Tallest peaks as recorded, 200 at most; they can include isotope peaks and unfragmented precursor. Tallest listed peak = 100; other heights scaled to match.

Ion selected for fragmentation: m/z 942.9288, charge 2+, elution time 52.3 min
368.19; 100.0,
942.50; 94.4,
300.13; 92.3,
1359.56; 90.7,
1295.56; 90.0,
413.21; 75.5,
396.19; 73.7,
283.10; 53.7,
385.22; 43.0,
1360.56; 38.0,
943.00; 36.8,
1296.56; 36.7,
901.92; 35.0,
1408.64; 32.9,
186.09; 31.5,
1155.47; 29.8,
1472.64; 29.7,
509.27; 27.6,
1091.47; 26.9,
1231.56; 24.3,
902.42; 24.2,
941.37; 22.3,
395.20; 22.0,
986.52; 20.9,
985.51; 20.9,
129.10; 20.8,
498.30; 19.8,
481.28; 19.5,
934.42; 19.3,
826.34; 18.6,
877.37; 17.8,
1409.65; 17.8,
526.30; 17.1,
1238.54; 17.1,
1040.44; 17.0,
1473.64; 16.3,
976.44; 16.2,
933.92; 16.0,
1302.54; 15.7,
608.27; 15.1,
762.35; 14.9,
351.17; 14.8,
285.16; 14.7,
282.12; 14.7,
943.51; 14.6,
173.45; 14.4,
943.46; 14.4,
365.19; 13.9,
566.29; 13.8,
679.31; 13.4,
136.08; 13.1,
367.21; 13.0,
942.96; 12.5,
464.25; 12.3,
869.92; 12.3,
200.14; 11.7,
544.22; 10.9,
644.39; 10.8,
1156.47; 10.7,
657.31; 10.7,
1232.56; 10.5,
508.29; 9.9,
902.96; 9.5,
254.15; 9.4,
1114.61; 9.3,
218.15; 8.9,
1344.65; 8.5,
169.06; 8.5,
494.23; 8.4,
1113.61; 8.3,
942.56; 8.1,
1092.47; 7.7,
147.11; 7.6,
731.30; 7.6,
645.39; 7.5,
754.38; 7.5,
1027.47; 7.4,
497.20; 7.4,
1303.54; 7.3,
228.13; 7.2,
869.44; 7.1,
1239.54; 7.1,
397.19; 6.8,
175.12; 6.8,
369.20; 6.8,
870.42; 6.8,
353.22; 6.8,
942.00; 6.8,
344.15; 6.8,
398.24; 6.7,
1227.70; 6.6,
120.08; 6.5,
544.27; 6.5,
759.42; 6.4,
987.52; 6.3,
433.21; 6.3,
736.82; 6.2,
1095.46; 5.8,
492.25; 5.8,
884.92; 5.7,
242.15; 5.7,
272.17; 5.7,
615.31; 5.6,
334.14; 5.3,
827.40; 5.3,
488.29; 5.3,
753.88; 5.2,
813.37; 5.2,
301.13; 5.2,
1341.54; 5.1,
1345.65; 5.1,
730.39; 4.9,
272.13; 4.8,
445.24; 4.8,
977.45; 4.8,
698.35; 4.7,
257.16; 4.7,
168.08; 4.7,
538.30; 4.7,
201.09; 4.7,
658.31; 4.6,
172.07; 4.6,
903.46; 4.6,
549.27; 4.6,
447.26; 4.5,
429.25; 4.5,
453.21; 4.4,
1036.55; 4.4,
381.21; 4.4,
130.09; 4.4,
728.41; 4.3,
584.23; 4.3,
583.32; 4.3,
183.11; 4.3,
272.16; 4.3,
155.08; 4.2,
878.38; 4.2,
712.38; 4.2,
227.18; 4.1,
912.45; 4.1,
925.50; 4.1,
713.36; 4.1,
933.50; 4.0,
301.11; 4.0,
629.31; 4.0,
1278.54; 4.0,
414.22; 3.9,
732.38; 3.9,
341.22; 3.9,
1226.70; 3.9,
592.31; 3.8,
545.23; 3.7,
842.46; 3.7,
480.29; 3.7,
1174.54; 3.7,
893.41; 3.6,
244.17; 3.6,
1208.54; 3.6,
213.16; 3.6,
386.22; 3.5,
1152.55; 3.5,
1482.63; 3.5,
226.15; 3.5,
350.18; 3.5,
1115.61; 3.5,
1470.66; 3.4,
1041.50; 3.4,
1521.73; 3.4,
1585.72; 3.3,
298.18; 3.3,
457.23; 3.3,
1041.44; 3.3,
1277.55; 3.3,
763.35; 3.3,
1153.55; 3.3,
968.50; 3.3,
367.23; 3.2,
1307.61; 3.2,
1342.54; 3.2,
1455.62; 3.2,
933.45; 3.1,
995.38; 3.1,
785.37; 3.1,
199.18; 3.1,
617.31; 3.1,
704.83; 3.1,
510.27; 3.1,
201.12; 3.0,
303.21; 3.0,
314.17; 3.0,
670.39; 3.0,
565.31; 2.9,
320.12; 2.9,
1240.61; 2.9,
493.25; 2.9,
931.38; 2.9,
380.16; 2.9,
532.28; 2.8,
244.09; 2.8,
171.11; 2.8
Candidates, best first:
1) QGNIIGFDVDM[+15.9949]ANEM[+15.9949]AK (prob. 99%)
Mods: oxidation on M11 and oxidation on M15
Intensity explained: 58%
Backbone bonds with an ion: 14 of 16
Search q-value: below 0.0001
Source protein: Glutamine-binding periplasmic protein (SMUL_0182, A0AA86AJM3)
Protein's organism: Sulfurospirillum multivorans
Fragment matches: [(120.08, "immonium F"), (129.10, "y1-H2O"), (130.09, "y1-NH3"), (147.11, "y1"), (168.08, "b2-H2O"), (169.06, "b2-NH3"), (171.11, "int. IG"), (172.07, "int. GN"), (186.09, "b2"), (199.18, "int. II-CO"), (200.14, "y2-H2O"), (201.12, "y2-NH3"), (218.15, "y2"), (227.18, "int. II"), (228.13, "int. NI"), (244.09, "int. NE"), (272.13, "a3"), (282.12, "b3-H2O"), (283.10, "b3-NH3"), (285.16, "int. GNI"), (300.13, "b3"), (301.13, "b3 isotope"), (320.12, "int. GFD"), (341.22, "int. NII"), (365.19, "y3"), (385.22, "a4"), (386.22, "a4 isotope"), (395.20, "b4-H2O"), (396.19, "b4-NH3"), (397.19, "b4-NH3 isotope"), (398.24, "int. GNII"), (413.21, "b4"), (414.22, "b4 isotope"), (433.21, "int. IGFD"), (494.23, "y4"), (498.30, "a5"), (508.29, "b5-H2O"), (509.27, "b5-NH3"), (510.27, "b5-NH3 isotope"), (526.30, "b5"), (544.27, "y5-CH4SO"), (565.31, "b6-H2O"), (566.29, "b6-NH3"), (583.32, "b6"), (608.27, "y5"), (615.31, "y6-CH4SO"), (679.31, "y6"), (704.83, "y13-CH4SO++"), (712.38, "b7-H2O"), (713.36, "b7-NH3"), (730.39, "b7"), (736.82, "y13++"), (762.35, "y7-CH4SO"), (763.35, "y7-CH4SO isotope"), (826.34, "y7"), (827.40, "b8-H2O"), (877.37, "y8-CH4SO"), (878.38, "y8-CH4SO isotope"), (933.92, "p-H2O++"), (934.42, "p-H2O++ isotope"), (976.44, "y9-CH4SO"), (977.45, "y9-CH4SO isotope"), (1040.44, "y9"), (1041.44, "y9 isotope"), (1041.50, "b10-H2O"), (1091.47, "y10-CH4SO"), (1092.47, "y10-CH4SO isotope"), (1155.47, "y10"), (1156.47, "y10 isotope"), (1238.54, "y11-CH4SO"), (1239.54, "y11-CH4SO isotope"), (1295.56, "y12-CH4SO"), (1296.56, "y12-CH4SO isotope"), (1302.54, "y11"), (1303.54, "y11 isotope"), (1341.54, "y12-H2O"), (1342.54, "y12-H2O isotope"), (1359.56, "y12"), (1360.56, "y12 isotope"), (1408.64, "y13-CH4SO"), (1409.65, "y13-CH4SO isotope"), (1455.62, "y13-NH3"), (1472.64, "y13"), (1473.64, "y13 isotope"), (1521.73, "y14-CH4SO"), (1585.72, "y14")]
Probably co-isolated: AELDDIIKPENMIKPR, charge 2, m/z 941.51; its peaks: y1 175.12, b2 201.09, y2 272.17, b3 314.17, b5 544.22, y5 644.39, b6 657.31

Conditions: The study's record names Sulfurospirillum multivorans and Sulfurospirillum cavolei NBRC 109482. Conditions of this sample: material: cells; extract: crude extract, short SDS gel cleanup. Enzyme: trypsin. For these measurements the instrument was Orbitrap Fusion and fragmentation was done by HCD.